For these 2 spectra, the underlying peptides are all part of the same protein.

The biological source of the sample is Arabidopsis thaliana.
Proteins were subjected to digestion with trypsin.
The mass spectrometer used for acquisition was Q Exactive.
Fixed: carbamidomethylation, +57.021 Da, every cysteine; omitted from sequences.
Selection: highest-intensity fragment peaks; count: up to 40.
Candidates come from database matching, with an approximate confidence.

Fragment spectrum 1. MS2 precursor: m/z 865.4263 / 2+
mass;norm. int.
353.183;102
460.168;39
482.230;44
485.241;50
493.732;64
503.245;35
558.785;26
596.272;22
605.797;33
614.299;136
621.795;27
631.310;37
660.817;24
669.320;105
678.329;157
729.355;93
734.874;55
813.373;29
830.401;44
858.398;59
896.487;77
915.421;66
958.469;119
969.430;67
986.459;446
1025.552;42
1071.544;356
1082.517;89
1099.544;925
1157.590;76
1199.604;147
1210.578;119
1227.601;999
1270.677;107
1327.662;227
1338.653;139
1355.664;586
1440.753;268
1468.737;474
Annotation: 503.25 = y4 | 631.31 = y5 +Q | 1157.59 = y10 | 1270.68 = y11 +L | 460.17 = b4 | 729.36 = b6 +LR | 858.40 = b7 +E | 915.42 = b8 +G | 986.46 = b9 +A | 493.73 = b9 2+ | 1099.54 = b10 +I | 1227.60 = b11 +Q | 614.30 = b11 2+ | 1355.66 = b12 +Q | 678.33 = b12 2+ | 1468.74 = b13 +L | 734.87 = b13 2+ | 485.24 = y4-H2O | 969.43 = b9-NH3 | 1082.52 = b10-NH3 | 1210.58 = b11-NH3 | 605.80 = b11-NH3 2+ | 1338.65 = b12-NH3 | 669.32 = b12-H2O 2+ | 830.40 = a7 | 1071.54 = a10 | 1199.60 = a11 | 1327.66 = a12 | 1440.75 = a13
Rank 1: NSEELREGAIQQLEN (very high, 99%)

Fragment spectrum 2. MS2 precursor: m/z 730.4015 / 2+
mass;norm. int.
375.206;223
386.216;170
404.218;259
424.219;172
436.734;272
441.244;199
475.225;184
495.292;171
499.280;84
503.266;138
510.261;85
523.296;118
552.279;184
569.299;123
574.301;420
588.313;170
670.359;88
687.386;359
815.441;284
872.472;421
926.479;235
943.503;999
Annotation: 404.22 = y4 | 375.21 = b3 +VFQ | 503.27 = b4 +Q | 574.30 = b5 +A | 687.39 = b6 +L | 815.44 = b7 +Q | 872.47 = b8 +G | 943.50 = b9 +A | 670.36 = b6-NH3 | 926.48 = b9-NH3
Rank 1: VFQQALQGAIGTLN (high, 95%)

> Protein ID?
ATP synthase subunit b, chloroplastic (atpF, P56759).

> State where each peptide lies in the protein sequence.
NSEELREGAIQQLEN (66-80), VFQQALQGAIGTLN (144-157).

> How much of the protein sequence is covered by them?
Of the 184 residues in the protein, the peptides cover 29, or 16%.